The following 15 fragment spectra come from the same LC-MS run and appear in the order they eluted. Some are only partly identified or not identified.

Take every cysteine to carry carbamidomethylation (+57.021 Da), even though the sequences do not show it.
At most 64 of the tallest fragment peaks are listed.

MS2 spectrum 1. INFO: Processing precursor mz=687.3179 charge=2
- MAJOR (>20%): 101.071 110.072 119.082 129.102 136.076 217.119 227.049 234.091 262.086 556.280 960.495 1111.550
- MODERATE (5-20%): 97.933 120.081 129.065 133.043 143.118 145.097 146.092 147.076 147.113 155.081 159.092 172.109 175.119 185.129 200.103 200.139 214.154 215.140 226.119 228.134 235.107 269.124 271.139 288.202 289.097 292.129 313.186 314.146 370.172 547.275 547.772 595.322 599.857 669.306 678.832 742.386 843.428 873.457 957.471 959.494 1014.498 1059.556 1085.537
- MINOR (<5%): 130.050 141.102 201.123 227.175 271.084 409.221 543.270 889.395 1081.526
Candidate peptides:
- TCPGNTFSVYAR selected as M+1, very high, 99%
Calculated mass: 1371.6241 Da
Protein: Peptidase S1 domain-containing protein (NEMVEDRAFT_v1g199428, A7RMT5)
Fragment assignments: 1111.550 y10, 262.086 b2, 136.076 immonium Y, 556.280 y10^2, 234.091 a2, 120.081 immonium F, 547.772 y10-NH3^2, 269.124 internal-PGN, 595.322 y5, 175.119 y1, 843.428 y7, 742.386 y6, 1014.498 y9, 133.043 immonium C(cam), 957.471 y8, 370.172 internal-PGNT, 547.275 y10-H2O^2, 409.221 y3

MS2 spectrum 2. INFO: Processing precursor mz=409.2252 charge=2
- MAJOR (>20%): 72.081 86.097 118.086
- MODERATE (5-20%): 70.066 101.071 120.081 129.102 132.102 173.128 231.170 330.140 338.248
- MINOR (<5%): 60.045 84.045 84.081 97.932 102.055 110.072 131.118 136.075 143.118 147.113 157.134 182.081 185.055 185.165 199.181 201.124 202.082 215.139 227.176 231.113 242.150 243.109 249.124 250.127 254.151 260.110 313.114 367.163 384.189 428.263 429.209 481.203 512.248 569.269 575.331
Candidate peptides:
- SNQVASLV, high, 95%
Calculated mass: 816.4341 Da
Protein: Vitellogenin (NEMVEDRAFT_v1g205229, A7S177)
Fragment assignments: 86.097 immonium L/I, 72.081 immonium V, 118.086 y1, 101.071 immonium Q, 330.140 b3, 173.128 internal-SL-CO, 231.170 y2, 60.045 a1, 201.124 internal-SL, 202.082 b2, 429.209 b4, 84.045 immonium Q-NH3, 243.109 internal-NQ, 313.114 b3-NH3, 569.269 b6-H2O, 185.055 b2-NH3

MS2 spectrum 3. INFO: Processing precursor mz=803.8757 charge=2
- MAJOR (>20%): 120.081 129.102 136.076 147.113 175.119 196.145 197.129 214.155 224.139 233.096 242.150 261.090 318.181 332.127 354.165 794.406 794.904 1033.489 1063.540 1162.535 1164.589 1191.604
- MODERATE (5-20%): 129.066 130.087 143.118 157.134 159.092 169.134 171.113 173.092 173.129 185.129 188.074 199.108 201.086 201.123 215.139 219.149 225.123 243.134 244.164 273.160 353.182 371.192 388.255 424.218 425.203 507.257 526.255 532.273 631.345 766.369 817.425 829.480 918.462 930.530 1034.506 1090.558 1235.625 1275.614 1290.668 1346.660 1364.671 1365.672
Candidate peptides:
- MEALEDTWENLQK, very high, 99%
Calculated mass: 1605.7345 Da
Protein: EF-hand domain-containing protein (NEMVEDRAFT_v1g153193, A8DV03)
Fragment assignments: 332.127 b3, 261.090 b2, 129.102 y1-H2O, 233.096 a2, 1162.535 y9, 147.113 y1, 1033.489 y8, 1346.660 y11, 159.092 immonium W, 388.255 y3, 130.087 y1-NH3, 918.462 y7, 631.345 y5, 817.425 y6, 1275.614 y10

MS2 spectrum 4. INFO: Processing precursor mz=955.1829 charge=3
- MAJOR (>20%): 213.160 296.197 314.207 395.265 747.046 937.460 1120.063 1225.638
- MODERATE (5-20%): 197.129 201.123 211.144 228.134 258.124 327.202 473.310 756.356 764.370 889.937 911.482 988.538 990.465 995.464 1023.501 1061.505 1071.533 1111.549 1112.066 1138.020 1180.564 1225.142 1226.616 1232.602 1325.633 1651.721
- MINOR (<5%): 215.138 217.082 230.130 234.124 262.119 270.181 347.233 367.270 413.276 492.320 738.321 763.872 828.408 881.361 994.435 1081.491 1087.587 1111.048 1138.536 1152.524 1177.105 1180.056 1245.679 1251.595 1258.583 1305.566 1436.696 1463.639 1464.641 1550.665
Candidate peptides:
- VITVPIPPDANEQELSAVASNKDNVIK selected as M+2, high, 90%
Calculated mass: 2860.5182 Da
Protein: VWFA domain-containing protein (NEMVEDRAFT_v1g207953, A7S7E3)
Fragment assignments: 1120.063 y21^2, 296.197 b3-H2O, 1225.638 y23^2 iso1, 314.207 b3, 213.160 b2, 395.265 b4-H2O, 1111.549 y21-NH3^2, 1225.142 y23^2, 327.202 internal-NVI, 197.129 internal-VP, 1071.533 y20^2, 473.310 y4, 211.144 internal-PI, 988.538 y9, 201.123 internal-TV, 1111.048 y21-H2O^2, 413.276 b4, 1245.679 y12, 492.320 b5-H2O, 215.138 internal-IT

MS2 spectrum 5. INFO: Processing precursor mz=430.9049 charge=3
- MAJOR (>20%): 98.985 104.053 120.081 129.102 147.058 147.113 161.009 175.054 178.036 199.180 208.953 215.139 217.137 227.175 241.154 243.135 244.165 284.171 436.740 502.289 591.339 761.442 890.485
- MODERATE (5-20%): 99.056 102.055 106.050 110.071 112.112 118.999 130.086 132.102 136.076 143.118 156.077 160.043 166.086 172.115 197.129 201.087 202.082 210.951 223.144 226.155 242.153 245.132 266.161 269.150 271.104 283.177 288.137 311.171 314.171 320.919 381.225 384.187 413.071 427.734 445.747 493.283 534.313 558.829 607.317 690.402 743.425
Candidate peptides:
- [Carbamyl]-MILEAVGHLHK, high, 90%
Calculated mass: 1289.6914 Da
Protein: Calcium/calmodulin-dependent protein kinase type IV (NEMVEDRAFT_v1g184645, A7S1X1)
Fragment assignments: 175.054 b1, 104.053 immonium M, 147.058 a1, 502.289 y9^2, 591.339 y5, 761.442 y7, 129.102 y1-H2O, 147.113 y1, 436.740 y8-H2O^2, 890.485 y8, 284.171 y2, 314.171 internal-LEA, 110.071 immonium H, 690.402 y6, 445.747 y8^2, 381.225 y7^2, 130.086 y1-NH3, 266.161 y2-H2O, 102.055 immonium E, 558.829 y10^2, 493.283 y9-H2O^2, 534.313 y4, 288.137 b2

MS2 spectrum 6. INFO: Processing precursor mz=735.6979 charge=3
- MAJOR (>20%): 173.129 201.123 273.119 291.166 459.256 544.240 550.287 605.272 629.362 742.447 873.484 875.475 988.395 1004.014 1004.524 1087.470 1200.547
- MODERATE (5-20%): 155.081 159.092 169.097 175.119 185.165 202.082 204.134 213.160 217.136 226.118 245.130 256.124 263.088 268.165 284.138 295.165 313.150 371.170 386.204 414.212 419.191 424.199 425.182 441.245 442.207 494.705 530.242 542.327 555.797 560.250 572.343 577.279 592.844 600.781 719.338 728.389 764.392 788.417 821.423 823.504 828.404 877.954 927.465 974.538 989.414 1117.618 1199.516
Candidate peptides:
- GPASKEECEVIMMIGLPASGK selected as M+1, very high, 99%
Calculated mass: 2203.0687 Da
Fragment assignments: 459.256 y5, 629.362 y7, 742.447 y8, 1004.524 y10, 873.484 y9, 1087.470 b10, 988.395 b9, 544.240 b10^2, 1200.547 b11, 291.166 y3, 494.705 b9^2, 217.136 internal-IM-CO, 441.245 b5, 572.343 y6, 185.165 internal-VI-CO, 155.081 b2, 600.781 b11^2, 213.160 internal-VI, 169.097 internal-PA, 245.130 internal-IM, 226.118 b3, 268.165 internal-GLP, 204.134 y2, 1117.618 y11, 313.150 b4, 263.088 internal-MM

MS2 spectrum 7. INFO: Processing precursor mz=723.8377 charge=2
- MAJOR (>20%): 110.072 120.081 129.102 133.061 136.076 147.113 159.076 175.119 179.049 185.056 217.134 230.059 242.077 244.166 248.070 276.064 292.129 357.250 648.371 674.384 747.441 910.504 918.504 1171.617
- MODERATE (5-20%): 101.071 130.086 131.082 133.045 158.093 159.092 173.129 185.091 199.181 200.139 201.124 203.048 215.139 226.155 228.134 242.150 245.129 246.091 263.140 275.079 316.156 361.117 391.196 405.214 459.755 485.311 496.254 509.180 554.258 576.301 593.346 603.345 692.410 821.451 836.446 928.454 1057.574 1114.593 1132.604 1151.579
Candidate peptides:
- N[Deamidated]CGGFYVYQLPK, very high, 99%
Calculated mass: 1445.6649 Da
Fragment assignments: 244.166 y2, 120.081 immonium F, 129.102 y1-H2O, 248.070 a2, 648.371 y5, 136.076 immonium Y, 276.064 b2, 910.504 y7, 1171.617 y10, 747.441 y6, 147.113 y1, 357.250 y3, 226.155 y2-H2O, 391.196 internal-VYQ, 130.086 y1-NH3, 133.045 immonium C(cam), 1057.574 y8, 1114.593 y9, 101.071 immonium Q, 405.214 internal-YQL, 485.311 y4, 554.258 internal-YVYQ, 275.079 internal-CGG

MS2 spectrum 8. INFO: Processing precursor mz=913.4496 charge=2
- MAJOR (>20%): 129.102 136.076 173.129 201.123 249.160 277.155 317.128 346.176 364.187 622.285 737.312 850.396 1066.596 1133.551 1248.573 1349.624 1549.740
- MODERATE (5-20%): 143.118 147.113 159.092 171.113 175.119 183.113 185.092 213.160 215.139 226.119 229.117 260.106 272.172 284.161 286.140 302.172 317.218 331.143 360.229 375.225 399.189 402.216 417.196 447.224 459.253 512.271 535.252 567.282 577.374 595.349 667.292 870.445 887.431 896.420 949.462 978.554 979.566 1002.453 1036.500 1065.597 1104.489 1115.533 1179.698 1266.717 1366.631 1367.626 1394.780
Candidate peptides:
- YLSLTDPSVLDSCKDL, very high, 99%
Calculated mass: 1824.8815 Da
Fragment assignments: 136.076 immonium Y, 1133.551 y10, 249.160 a2, 277.155 b2, 346.176 b3-H2O, 364.187 b3, 201.123 internal-LS, 1349.624 y12, 173.129 internal-LS-CO, 850.396 y7, 1549.740 y14, 622.285 y5, 1248.573 y11, 737.312 y6, 512.271 internal-PSVLD, 284.161 internal-PSV, 213.160 internal-VL, 535.252 y4, 229.117 y2-H2O, 417.196 internal-SLTD, 399.189 internal-DPSV, 567.282 y10^2, 1115.533 y10-H2O, 302.172 internal-SLT, 375.225 y3, 1036.500 y9, 215.139 internal-LT, 949.462 y8, 185.092 internal-PS, 183.113 internal-LS-H2O

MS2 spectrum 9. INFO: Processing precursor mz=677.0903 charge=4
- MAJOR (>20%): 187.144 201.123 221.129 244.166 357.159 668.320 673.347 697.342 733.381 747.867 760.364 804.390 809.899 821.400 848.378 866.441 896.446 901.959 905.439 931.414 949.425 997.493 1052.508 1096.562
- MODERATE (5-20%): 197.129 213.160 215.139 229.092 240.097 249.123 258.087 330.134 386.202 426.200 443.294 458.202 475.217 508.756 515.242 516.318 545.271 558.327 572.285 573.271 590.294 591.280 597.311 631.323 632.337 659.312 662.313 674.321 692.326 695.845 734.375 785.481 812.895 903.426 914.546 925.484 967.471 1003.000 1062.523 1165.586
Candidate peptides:
- LTDIEQAMALVEEAQHHLEENKR selected as M+1, low, 50%
- ITDIEQAMALVEEAQHHLEENKR selected as M+1, low, 50%
Fragment assignments (top candidate): 901.959 y15^2, 809.899 y13^2, 760.364 y12^2, 866.441 y14^2, 187.144 a2, 1003.000 y17^2, 967.471 y16^2, 215.139 b2, 197.129 b2-H2O, 925.484 y7, 386.202 y6-NH3^2, 631.323 y10^2, 695.845 y11^2

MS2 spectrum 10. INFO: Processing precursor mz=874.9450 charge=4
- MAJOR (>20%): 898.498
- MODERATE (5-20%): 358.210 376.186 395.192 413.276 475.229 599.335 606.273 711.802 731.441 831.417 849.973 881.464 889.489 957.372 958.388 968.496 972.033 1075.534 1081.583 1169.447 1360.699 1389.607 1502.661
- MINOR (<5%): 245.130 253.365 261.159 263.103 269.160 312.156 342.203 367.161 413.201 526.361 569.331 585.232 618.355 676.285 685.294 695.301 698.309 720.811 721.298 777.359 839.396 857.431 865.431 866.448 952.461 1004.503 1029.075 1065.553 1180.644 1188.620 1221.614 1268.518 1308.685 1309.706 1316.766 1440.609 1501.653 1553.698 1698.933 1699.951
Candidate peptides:
- KAFDDYGCPDVTALFPPGDIGGASSLIINQTKK selected as M+1, high, 90%
Calculated mass: 3494.7392 Da
Protein: Uncharacterized protein (NEMVEDRAFT_v1g206996, A7S577)
Fragment assignments: 898.498 y18^2, 599.335 y18^3, 972.033 y19^2, 849.973 y17^2, 957.372 b8, 358.210 internal-LFP, 1169.447 b10, 711.802 b13-H2O^2, 889.489 y18-H2O^2, 731.441 y6, 367.161 internal-PPGD, 1440.609 b13, 676.285 b12-H2O^2, 312.156 internal-PDV, 1553.698 b14, 685.294 b12^2, 618.355 y5, 720.811 b13^2, 245.130 internal-FP, 1316.766 y13, 585.232 b10^2, 1268.518 b11, 1698.933 y17, 261.159 internal-LF, 263.103 internal-FD, 413.201 internal-PDVT, 777.359 b14^2

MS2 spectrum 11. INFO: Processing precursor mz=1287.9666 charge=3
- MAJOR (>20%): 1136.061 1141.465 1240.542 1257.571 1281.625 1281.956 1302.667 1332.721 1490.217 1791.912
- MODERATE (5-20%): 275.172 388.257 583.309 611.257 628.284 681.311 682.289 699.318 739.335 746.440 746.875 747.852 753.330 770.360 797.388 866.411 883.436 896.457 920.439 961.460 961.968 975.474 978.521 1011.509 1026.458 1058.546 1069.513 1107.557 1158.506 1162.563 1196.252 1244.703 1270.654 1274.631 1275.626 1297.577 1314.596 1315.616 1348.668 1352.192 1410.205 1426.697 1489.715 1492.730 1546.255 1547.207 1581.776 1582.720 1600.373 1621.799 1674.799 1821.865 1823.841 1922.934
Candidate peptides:
- QFTHNAALCDVGPTVLDVMGLECPKEMTGTSLLQK selected as M+1, very high, 99%
Calculated mass: 3859.8617 Da
Protein: 2,3-bisphosphoglycerate-independent phosphoglycerate mutase (NEMVEDRAFT_v1g183697, A7RZB7)
Fragment assignments: 1281.956 p-NH3^3, 1281.625 p-H2O^3, 1332.721 y12, 1240.542 b11-NH3, 1490.217 y27^2 iso1, 1257.571 b11, 1141.465 b10-NH3, 1302.667 y24^2, 1791.912 y16, 961.968 y17^2, 753.330 b7-NH3, 682.289 b6-NH3, 1492.730 y13, 770.360 b7, 1011.509 y18^2, 1621.799 y14, 883.436 b8, 746.875 y13^2, 699.318 b6, 1922.934 y17, 275.172 y2, 866.411 b8-NH3, 611.257 b5-NH3, 896.457 y16^2, 1352.192 y25^2, 388.257 y3, 1026.458 b9-NH3, 1546.255 y28^2, 1158.506 b10, 747.852 b14-H2O^2, 1297.577 b12-NH3, 628.284 b5, 920.439 b17^2, 1581.776 y29^2, 681.311 b6-H2O, 1489.715 y27^2, 797.388 b15-H2O^2, 1314.596 b12, 1107.557 y10, 746.440 y7, 961.460 b18-NH3^2, 978.521 y9, 1821.865 b17-H2O

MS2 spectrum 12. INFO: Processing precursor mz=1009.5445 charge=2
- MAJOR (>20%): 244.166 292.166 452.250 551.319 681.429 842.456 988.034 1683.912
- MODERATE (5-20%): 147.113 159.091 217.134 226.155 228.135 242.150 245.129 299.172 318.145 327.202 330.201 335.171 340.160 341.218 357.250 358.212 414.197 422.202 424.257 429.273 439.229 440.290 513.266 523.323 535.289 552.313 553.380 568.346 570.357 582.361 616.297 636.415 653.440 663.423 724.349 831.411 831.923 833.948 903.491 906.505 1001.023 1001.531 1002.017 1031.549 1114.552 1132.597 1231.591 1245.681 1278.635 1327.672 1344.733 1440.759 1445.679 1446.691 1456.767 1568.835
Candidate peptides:
- [Carbamyl]-YKPAGNVLTQFADNVLPK, high, 90%
Calculated mass: 2017.0633 Da
Protein: SCP domain-containing protein (NEMVEDRAFT_v1g214210, A7SLP0)
Fragment assignments: 244.166 y2, 842.456 y16^2, 1683.912 y16, 226.155 y2-H2O, 357.250 y3, 1132.597 y10, 906.505 y17^2, 147.113 y1, 1245.681 y11, 570.357 y5, 439.229 internal-PAGNV, 1001.531 p-NH3^2 iso1, 903.491 y8, 318.145 b2-NH3, 1568.835 y15-H2O, 552.313 internal-PAGNVL, 340.160 internal-PAGN, 1001.023 p-NH3^2, 1031.549 y9, 831.411 b15^2, 335.171 b2, 1344.733 y12, 424.257 internal-NVLP, 833.948 y16-NH3^2, 327.202 internal-NVL

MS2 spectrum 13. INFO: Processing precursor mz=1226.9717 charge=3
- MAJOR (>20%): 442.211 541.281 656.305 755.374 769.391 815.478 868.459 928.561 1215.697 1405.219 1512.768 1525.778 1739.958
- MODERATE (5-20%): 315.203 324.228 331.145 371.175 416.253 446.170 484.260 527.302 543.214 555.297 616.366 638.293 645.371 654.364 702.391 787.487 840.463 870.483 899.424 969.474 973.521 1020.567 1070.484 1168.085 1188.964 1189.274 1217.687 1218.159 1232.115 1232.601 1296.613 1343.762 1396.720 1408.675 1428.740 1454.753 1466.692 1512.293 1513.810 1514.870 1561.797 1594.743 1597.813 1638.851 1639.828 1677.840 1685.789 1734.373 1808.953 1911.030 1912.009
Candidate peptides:
- IPLCAVDVPSGWDVEKGNPEGIQPEFLISLTAPK selected as M+2, high, 90%
Calculated mass: 3675.8858 Da
Protein: NAD(P)H-hydrate epimerase (v1g228490, A7RPT4)
Fragment assignments: 1405.219 y26^2, 868.459 b8, 1215.697 y11, 769.391 b7, 541.281 internal-PLCAV, 1739.958 y16, 656.305 internal-PLCAVD, 442.211 internal-PLCA, 1343.762 y12, 654.364 b6, 616.366 y6, 371.175 internal-PLC, 969.474 b18^2, 555.297 b5, 1454.753 y27^2, 870.483 y16^2, 416.253 y4, 484.260 b4, 1911.030 y18, 1396.720 y26-NH3^2, 1561.797 y29^2, 446.170 internal-CAVD, 527.302 a5, 840.463 a8, 324.228 b3, 315.203 y3, 331.145 internal-CAV

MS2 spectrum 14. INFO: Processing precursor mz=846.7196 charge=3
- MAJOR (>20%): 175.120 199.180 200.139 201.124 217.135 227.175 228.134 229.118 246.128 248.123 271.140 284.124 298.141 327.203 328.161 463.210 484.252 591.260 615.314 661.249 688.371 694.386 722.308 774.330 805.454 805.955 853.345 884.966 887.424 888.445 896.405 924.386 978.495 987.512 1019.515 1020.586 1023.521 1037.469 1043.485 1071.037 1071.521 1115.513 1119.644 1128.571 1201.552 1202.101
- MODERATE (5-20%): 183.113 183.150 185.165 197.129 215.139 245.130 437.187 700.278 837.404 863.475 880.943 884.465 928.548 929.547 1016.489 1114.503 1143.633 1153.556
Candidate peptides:
- VEPGDDFELIQQEIAMMQQCR selected as M+1, high, 85%
Calculated mass: 2536.1396 Da
Protein: non-specific serine/threonine protein kinase (NEMVEDRAFT_v1g158852, A7RHW1)
Fragment assignments: 924.386 y7, 853.345 y6, 722.308 y5, 175.120 y1, 1037.469 y8, 284.124 internal-EPG, 201.124 a2, 229.118 b2, 463.210 y3, 591.260 y4, 661.249 internal-PGDDFE, 1115.513 b10

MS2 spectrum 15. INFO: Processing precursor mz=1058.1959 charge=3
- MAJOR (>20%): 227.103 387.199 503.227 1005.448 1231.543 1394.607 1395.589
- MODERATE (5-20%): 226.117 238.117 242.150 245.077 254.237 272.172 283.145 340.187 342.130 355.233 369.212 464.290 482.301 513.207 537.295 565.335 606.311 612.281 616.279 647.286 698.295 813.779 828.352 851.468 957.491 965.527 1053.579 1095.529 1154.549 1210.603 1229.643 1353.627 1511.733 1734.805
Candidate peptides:
- GTPIITPFGVVLQDPELYPEPQMFDPDR selected as M+1, low, 60%
Fragment assignments: 1231.543 y10, 387.199 y3, 1005.448 y8, 503.227 y8^2, 227.103 internal-PE, 1394.607 y11, 565.335 b6-H2O, 340.187 internal-PEL, 616.279 y10^2, 482.301 b5, 369.212 b4, 342.130 internal-DPE, 242.150 internal-LQ, 464.290 b5-H2O, 226.117 internal-PQ, 238.117 b3-H2O

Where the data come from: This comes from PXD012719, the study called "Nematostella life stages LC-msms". Organism: Nematostella vectensis. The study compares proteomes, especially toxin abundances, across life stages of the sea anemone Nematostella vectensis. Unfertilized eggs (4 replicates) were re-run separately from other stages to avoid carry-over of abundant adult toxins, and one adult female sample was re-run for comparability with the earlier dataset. Digestion enzyme: trypsin. MS2 spectra: HCD, acquired on Q Exactive.